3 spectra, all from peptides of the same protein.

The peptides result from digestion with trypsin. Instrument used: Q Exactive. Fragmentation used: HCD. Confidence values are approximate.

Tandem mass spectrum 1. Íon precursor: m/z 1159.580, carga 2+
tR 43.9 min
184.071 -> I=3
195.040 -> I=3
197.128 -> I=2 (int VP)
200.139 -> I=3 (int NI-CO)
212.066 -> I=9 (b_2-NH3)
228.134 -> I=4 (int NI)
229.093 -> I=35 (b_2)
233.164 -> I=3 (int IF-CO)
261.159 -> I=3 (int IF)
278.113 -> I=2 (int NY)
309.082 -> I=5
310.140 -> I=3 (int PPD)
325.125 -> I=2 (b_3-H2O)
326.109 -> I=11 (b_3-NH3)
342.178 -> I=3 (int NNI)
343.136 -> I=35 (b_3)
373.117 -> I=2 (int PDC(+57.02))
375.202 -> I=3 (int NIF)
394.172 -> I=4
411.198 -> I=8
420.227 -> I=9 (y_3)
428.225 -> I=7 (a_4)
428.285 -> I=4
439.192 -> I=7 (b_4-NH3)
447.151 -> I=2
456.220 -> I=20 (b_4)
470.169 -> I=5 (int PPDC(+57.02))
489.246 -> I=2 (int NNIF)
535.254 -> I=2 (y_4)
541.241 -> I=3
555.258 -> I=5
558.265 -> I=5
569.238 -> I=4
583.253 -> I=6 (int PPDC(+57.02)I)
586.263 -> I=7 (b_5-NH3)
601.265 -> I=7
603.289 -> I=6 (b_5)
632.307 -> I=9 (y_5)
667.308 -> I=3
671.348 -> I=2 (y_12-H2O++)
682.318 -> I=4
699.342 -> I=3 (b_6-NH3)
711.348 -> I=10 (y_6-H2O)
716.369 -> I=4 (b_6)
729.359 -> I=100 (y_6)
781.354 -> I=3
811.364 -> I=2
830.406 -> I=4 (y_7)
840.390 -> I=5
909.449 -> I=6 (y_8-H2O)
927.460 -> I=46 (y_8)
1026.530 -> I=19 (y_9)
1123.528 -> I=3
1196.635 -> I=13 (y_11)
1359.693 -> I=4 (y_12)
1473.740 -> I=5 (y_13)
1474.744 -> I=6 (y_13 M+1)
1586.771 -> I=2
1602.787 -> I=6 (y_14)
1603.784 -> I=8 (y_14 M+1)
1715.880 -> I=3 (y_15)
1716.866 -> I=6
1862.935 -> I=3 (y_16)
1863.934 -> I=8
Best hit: NNNIFIENYGIVPTPPDC(+57.02)IK (99%)

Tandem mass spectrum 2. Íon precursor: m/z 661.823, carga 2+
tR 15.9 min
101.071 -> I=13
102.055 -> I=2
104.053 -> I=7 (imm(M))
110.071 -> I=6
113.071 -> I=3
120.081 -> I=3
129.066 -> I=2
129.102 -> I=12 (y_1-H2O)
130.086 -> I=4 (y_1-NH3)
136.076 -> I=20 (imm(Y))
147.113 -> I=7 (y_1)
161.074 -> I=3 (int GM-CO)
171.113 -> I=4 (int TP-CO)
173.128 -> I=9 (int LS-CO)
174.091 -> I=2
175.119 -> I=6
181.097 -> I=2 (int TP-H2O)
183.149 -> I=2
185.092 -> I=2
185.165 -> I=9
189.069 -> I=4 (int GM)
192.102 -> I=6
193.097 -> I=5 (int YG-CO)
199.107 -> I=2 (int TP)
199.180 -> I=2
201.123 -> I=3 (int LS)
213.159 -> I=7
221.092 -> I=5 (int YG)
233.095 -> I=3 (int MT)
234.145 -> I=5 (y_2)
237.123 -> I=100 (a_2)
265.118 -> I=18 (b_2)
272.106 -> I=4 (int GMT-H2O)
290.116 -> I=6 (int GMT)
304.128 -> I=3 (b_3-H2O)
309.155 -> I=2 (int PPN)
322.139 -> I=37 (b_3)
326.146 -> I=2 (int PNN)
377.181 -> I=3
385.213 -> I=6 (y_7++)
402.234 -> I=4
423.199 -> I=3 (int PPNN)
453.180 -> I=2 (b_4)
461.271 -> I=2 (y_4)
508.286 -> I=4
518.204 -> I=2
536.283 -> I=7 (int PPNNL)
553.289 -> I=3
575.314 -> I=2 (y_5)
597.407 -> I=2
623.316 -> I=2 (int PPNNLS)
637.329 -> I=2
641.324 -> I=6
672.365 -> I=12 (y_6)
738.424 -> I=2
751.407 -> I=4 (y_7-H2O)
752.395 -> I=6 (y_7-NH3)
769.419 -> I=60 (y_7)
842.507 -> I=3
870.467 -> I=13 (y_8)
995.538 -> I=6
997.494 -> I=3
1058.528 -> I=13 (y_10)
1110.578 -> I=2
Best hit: TYGMTPPNNLSK (99%)

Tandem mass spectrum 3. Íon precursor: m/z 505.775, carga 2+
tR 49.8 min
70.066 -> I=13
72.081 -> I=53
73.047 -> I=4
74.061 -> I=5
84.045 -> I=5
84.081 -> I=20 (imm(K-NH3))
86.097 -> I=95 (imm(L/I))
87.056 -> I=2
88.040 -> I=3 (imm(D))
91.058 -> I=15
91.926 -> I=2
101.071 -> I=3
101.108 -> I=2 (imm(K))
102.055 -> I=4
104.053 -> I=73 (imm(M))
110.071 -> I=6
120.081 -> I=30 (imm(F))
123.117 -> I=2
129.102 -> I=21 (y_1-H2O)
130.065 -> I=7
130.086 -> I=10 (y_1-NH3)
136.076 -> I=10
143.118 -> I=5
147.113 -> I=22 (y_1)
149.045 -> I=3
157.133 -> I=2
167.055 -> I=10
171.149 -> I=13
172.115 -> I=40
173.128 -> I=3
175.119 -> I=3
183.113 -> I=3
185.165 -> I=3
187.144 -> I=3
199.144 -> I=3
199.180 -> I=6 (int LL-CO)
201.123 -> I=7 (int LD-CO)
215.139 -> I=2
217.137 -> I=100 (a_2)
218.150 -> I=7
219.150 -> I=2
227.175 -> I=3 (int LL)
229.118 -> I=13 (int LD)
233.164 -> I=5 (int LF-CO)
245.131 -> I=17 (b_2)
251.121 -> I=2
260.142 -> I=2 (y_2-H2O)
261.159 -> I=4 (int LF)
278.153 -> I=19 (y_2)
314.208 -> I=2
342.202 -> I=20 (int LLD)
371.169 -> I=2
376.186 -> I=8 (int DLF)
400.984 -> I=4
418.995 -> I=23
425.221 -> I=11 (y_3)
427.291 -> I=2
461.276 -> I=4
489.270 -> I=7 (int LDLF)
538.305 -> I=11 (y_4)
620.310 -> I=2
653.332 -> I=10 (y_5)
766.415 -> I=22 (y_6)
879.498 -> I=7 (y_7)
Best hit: MLLDLFMK (99%)

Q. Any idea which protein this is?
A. Type IV pilus assembly protein PilM (Cthe_0656, A3DD62, Acetivibrio thermocellus).

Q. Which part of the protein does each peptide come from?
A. MLLDLFMK (1-8), NNNIFIENYGIVPTPPDCIK (32-51), TYGMTPPNNLSK (260-271).

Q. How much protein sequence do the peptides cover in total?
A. 11% coverage, from 40 of 368 residues.